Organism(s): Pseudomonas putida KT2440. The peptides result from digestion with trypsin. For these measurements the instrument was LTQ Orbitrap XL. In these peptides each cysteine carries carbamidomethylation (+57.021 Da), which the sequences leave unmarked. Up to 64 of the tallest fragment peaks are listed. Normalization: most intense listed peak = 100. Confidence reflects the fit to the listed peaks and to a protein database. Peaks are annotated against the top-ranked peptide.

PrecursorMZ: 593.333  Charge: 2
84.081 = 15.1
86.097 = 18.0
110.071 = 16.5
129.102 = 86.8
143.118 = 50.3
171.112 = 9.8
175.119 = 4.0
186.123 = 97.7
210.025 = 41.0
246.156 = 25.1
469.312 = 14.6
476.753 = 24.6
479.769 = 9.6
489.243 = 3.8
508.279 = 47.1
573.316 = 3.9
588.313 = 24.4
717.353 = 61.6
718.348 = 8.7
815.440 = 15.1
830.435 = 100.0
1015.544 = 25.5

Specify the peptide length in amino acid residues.
It contains 11 residues.

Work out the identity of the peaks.
mz,ion
175.119,y1 +R
246.156,y2 +A
489.243,y4 +NE
588.313,y5 +V
717.353,y6 +E
830.435,y7 +L
479.769,y8++ +K
1015.544,y9 +G
508.279,y9++
171.112,b2 +GI
469.312,b5 +GKL
143.118,a2
186.123,int(GK)
84.081,imm(K-NH3)
86.097,imm(L/I)

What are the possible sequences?
* GIGKLEVNEAR (99%)

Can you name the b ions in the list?
b2 and b5.

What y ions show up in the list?
y1, y2, y4, y5, y6, y7, y8 and y9.

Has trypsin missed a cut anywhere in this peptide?
The peptide has 1, after K4.

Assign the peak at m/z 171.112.
The peak at m/z 171.112 belongs to b2, i.e. the first 2 residues (GI), charge 1+.